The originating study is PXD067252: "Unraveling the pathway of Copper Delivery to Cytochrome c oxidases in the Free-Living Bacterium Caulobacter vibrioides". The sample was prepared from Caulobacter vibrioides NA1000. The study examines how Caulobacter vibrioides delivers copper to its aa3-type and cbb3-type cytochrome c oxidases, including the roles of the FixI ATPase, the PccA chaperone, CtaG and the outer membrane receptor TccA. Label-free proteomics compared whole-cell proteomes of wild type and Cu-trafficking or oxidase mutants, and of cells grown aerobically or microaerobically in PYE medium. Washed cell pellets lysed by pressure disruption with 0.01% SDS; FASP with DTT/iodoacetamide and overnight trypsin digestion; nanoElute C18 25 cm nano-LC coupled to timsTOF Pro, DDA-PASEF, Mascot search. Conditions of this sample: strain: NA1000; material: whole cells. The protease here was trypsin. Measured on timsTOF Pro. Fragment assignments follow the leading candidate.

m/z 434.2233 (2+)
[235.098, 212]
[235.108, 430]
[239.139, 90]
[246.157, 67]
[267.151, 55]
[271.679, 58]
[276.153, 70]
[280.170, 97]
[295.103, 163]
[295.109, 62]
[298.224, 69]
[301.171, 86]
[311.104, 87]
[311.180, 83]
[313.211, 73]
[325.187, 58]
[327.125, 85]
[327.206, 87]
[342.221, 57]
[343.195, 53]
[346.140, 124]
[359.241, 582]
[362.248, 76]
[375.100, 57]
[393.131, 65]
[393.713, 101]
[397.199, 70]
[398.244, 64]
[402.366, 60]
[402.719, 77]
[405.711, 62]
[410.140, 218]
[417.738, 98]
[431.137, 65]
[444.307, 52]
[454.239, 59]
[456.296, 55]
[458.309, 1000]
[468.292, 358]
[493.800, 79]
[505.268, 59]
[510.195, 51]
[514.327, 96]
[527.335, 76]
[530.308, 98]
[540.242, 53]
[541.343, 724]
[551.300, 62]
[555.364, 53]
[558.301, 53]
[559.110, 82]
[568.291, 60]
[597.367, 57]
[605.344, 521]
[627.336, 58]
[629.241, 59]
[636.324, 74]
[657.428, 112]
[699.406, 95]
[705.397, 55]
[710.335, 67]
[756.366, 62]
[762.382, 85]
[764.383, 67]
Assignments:
- 246.157: y2
- 359.241: y3
- 458.309: y4
- 605.344: y5
- 410.140: b3
- 541.343: y5-CH4SO
- 346.140: b3-CH4SO
- 235.108: a2
Peptide call: DFM(+15.99)VLAR - very high
Elemental formula: C38H62N10O11S
Calculated monoisotopic mass: 866.4320 Da
Mass error: +0.0 ppm
Share of listed intensity explained: 45%
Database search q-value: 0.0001
Species: Caulobacter vibrioides
Order not fixed by the main ion series: D1-F2, A6-R7